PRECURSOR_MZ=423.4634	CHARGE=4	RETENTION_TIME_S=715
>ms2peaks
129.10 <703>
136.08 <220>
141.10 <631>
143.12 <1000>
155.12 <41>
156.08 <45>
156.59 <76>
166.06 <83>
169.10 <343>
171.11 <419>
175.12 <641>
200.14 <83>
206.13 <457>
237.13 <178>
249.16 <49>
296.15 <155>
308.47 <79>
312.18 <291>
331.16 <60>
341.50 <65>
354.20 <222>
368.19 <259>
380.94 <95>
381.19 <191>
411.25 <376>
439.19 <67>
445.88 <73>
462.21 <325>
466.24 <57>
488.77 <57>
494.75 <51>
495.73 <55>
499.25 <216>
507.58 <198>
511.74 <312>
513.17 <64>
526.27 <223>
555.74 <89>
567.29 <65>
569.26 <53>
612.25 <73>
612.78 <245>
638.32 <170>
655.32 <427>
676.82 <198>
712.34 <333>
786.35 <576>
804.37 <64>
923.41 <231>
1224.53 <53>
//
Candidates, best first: {"VAPAKSDVHMEDVHR": "confident, 99%"}
Modifications: none
Calculated mass: 1689.8257 Da
Mass error: -0.7 ppm
Explained intensity: 75%
Bonds covered: 13 of 14
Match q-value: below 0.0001
Source protein: Dihydroxy-acid dehydratase (ilvD, B8H367)
Species: Caulobacter vibrioides
Identified fragments: 175.12 = y1+; 312.18 = y2+; 156.59 = y2++; 411.25 = y3+; 206.13 = y3++; 526.27 = y4+; 655.32 = y5+; 786.35 = y6+; 923.41 = y7+; 462.21 = y7++; 308.47 = y7+++; 511.74 = y8++; 341.50 = y8+++; 569.26 = y9++; 1224.53 = y10+; 612.78 = y10++; 676.82 = y11++; 712.34 = y12++; 507.58 = y13+++; 380.94 = y13++++; 171.11 = b2+; 143.12 = a2+; 141.10 = AP-CO internal; 169.10 = AP internal; 200.14 = AK internal; 237.13 = VH internal; 331.16 = KSD internal; 439.19 = SDVH internal; 499.25 = PAKSD internal; 513.17 = HMED internal

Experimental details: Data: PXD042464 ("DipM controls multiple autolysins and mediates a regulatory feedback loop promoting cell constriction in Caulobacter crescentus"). The biological material was derived from Caulobacter vibrioides. Experimental condition: strain: NA1000 derivative; material: cells; extract: anti-FLAG co-immunoprecipitation after formaldehyde crosslinking. Digestion was done with trypsin. MS2 spectra: HCD, acquired on Q Exactive Plus.